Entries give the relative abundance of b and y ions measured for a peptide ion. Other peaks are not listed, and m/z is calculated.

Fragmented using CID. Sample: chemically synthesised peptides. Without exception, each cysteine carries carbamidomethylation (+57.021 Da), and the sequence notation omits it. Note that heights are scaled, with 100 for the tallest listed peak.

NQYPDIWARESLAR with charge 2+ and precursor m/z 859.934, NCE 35
[243.1088,2%] "b2"
[246.1561,1%] "y2"
[359.2401,1%] "y3"
[401.7301,1%] "y7²⁺"
[406.1721,10%] "b3"
[446.2722,13%] "y4"
[494.7698,2%] "y8²⁺"
[503.2249,1%] "b4"
[551.3118,100%] "y9²⁺"
[575.3148,7%] "y5"
[608.8253,1%] "y10²⁺"
[618.2518,2%] "b5"
[637.3016,1%] "b10²⁺"
[657.3517,15%] "y11²⁺"
[680.8177,1%] "b11²⁺"
[731.3359,3%] "b6"
[731.4158,3%] "y6"
[737.3597,1%] "b12²⁺"
[738.8834,11%] "y12²⁺"
[772.8782,1%] "b13²⁺"
[802.4530,6%] "y7"
[802.9126,6%] "y13²⁺"
[917.4152,1%] "b7"
[988.4523,3%] "b8"
[988.5323,3%] "y8"
[1101.6163,12%] "y9"
[1144.5535,3%] "b9"
[1216.6433,1%] "y10"
[1273.5961,12%] "b10"
[1313.6960,4%] "y11"
[1360.6281,1%] "b11"
[1473.7122,2%] "b12"
[1476.7594,2%] "y12"
[1544.7493,11%] "b13"

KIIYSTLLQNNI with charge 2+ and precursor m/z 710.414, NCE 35
[242.1863,3%] "b2"
[246.1448,4%] "y2"
[353.7103,1%] "b6²⁺"
[355.2704,29%] "b3"
[360.1878,18%] "y3"
[410.2524,1%] "b7²⁺"
[466.7944,1%] "b8²⁺"
[488.2463,37%] "y4"
[518.3337,38%] "b4"
[530.8237,2%] "b9²⁺"
[587.8452,11%] "b10²⁺"
[601.3304,42%] "y5"
[605.3657,23%] "b5"
[644.8666,48%] "b11²⁺"
[706.4134,1%] "b6"
[714.4145,8%] "y6"
[815.4622,18%] "y7"
[819.4974,69%] "b7"
[902.4942,31%] "y8"
[932.5815,100%] "b8"
[1060.6401,72%] "b9"
[1065.5575,61%] "y9"
[1174.6830,21%] "b10"
[1178.6416,10%] "y10"
[1288.7260,2%] "b11"
[1291.7256,1%] "y11"

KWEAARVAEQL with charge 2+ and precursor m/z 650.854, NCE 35
[260.1605,6%] "y2"
[315.1815,10%] "b2"
[358.2085,1%] "y6²⁺"
[389.2031,3%] "y3"
[393.7271,1%] "y7²⁺"
[421.2376,1%] "b7²⁺"
[429.2456,3%] "y8²⁺"
[444.2242,7%] "b3"
[456.7561,8%] "b8²⁺"
[460.2402,1%] "y4"
[493.7669,2%] "y9²⁺"
[515.2612,3%] "b4"
[521.2775,19%] "b9²⁺"
[559.3086,6%] "y5"
[585.3067,100%] "b10²⁺"
[586.2984,49%] "b5"
[586.8066,18%] "y10²⁺"
[715.4097,14%] "y6"
[742.3995,11%] "b6"
[786.4468,22%] "y7"
[841.4679,7%] "b7"
[857.4839,33%] "y8"
[912.5050,19%] "b8"
[986.5266,57%] "y9"
[1041.5476,33%] "b9"
[1169.6062,1%] "b10"
[1172.6058,72%] "y10"

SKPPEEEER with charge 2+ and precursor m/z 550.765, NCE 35
[175.1190,2%] "y1"
[216.1343,6%] "b2"
[270.1448,1%] "b5²⁺"
[304.1616,4%] "y2"
[313.1870,1%] "b3"
[334.6661,1%] "b6²⁺"
[346.1483,1%] "y5²⁺"
[394.6747,1%] "y6²⁺"
[399.1874,1%] "b7²⁺"
[410.2398,1%] "b4"
[433.2041,1%] "y3"
[443.2010,100%] "y7²⁺"
[463.7087,1%] "b8²⁺"
[507.2485,3%] "y8²⁺"
[539.2824,6%] "b5"
[562.2467,1%] "y4"
[668.3250,1%] "b6"
[691.2893,1%] "y5"
[788.3421,3%] "y6"
[797.3676,2%] "b7"
[885.3948,40%] "y7"
[926.4102,2%] "b8"

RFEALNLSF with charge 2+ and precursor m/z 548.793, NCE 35
[166.0863,14%] "y1"
[253.1183,41%] "y2"
[304.1768,1%] "b2"
[366.1954,7%] "b6²⁺"
[366.2024,7%] "y3"
[422.7374,33%] "b7²⁺"
[433.2194,3%] "b3"
[466.2534,100%] "b8²⁺"
[480.2453,12%] "y4"
[504.2565,3%] "b4"
[593.3293,2%] "y5"
[617.3406,19%] "b5"
[664.3665,2%] "y6"
[731.3835,17%] "b6"
[793.4091,1%] "y7"
[844.4676,64%] "b7"
[931.4996,40%] "b8"